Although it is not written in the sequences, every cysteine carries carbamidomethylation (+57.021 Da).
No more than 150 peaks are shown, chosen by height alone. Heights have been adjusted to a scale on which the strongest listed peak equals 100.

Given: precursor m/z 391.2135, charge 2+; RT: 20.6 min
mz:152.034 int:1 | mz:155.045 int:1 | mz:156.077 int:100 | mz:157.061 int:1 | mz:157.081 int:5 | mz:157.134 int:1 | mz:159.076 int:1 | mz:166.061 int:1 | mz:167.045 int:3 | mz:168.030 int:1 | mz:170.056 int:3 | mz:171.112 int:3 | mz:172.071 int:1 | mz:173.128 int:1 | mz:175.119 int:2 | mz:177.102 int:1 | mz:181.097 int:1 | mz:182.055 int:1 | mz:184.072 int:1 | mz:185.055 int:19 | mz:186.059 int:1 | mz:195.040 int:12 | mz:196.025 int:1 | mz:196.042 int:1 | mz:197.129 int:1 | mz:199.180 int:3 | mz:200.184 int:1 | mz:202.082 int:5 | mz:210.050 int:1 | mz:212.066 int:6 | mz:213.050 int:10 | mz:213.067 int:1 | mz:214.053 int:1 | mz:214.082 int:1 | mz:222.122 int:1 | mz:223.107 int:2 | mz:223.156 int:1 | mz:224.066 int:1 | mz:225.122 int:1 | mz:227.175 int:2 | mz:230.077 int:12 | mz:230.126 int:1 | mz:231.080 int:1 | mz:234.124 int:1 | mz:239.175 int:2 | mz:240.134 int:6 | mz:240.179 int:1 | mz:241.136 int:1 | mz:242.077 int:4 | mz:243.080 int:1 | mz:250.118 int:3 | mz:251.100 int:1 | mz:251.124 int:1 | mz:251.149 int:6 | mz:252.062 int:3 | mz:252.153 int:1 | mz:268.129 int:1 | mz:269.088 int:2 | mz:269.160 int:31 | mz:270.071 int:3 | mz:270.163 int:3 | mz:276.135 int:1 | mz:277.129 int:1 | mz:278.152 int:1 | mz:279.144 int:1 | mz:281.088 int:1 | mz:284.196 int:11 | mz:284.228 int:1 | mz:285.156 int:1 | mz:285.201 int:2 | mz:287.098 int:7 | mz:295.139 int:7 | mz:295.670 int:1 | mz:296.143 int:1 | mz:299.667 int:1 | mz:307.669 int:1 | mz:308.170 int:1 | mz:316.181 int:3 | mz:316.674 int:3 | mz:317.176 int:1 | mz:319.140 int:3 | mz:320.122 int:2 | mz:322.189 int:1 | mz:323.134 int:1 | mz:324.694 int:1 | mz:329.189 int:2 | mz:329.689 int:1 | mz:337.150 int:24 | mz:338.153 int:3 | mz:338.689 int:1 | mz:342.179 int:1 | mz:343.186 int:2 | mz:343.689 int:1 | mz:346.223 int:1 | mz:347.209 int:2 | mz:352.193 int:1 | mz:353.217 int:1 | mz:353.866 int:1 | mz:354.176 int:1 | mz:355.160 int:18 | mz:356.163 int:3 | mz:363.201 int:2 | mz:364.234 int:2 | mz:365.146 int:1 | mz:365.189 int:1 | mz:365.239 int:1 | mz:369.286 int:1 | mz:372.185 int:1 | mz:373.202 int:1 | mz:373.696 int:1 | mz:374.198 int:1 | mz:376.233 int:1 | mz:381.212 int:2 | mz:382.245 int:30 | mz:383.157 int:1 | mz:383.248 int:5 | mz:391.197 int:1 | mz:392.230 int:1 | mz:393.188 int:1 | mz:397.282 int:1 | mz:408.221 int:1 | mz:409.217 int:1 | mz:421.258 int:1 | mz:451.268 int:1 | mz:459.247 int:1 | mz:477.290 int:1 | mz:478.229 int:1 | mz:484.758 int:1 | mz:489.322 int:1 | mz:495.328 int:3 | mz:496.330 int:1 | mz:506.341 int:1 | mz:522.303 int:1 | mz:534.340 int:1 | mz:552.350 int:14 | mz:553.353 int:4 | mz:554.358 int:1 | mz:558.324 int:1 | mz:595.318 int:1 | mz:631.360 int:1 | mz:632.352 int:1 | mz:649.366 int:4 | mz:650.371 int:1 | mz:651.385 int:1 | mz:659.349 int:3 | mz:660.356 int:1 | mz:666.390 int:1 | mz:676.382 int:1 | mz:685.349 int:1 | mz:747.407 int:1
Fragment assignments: 156.077 (y1); 157.081 (y1 iso1); 171.112 (internal GL); 172.071 (internal NG); 199.180 (internal LL-CO); 200.184 (internal LL-CO iso1); 202.082 (a2); 212.066 (b2-H2O); 213.050 (b2-NH3); 213.067 (b2-H2O iso1); 214.053 (b2-NH3 iso1); 227.175 (internal LL); 230.077 (b2); 231.080 (b2 iso1); 251.149 (y2-H2O); 252.153 (y2-H2O iso1); 269.088 (b3-H2O); 269.160 (y2); 270.071 (b3-NH3); 270.163 (y2 iso1); 284.196 (internal GLL); 285.156 (internal NGL); 285.201 (internal GLL iso1); 287.098 (b3); 364.234 (y3-H2O); 365.239 (y3-H2O iso1); 382.245 (y3); 383.157 (b4-NH3); 383.248 (y3 iso1); 397.282 (internal GLLL); 495.328 (y4); 496.330 (y4 iso1); 552.350 (y5); 553.353 (y5 iso1); 554.358 (y5 iso2); 649.366 (y6-NH3); 650.371 (y6-NH3 iso1); 666.390 (y6)
Ranked matches:
#1 DNGLLLH (confidence 99%)
Explained intensity: 60%; Bonds covered: 6 of 6; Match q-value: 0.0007; Protein match: Ribulose bisphosphate carboxylase large chain (rbcL, Q3C1J4); Residues: 286-292; Neutral mass: 780.412 Da; Peptide ends: one end was not made by the enzyme; Stretches of unproven order: none

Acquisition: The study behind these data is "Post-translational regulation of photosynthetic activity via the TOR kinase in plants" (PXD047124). The sample comes from Nicotiana benthamiana. Recorded for this sample: material: leaf; treatment: AZD-8055 (TOR inhibitor); dose: 10 µM. Enzyme: trypsin. Spectra were recorded on Q Exactive using HCD fragmentation.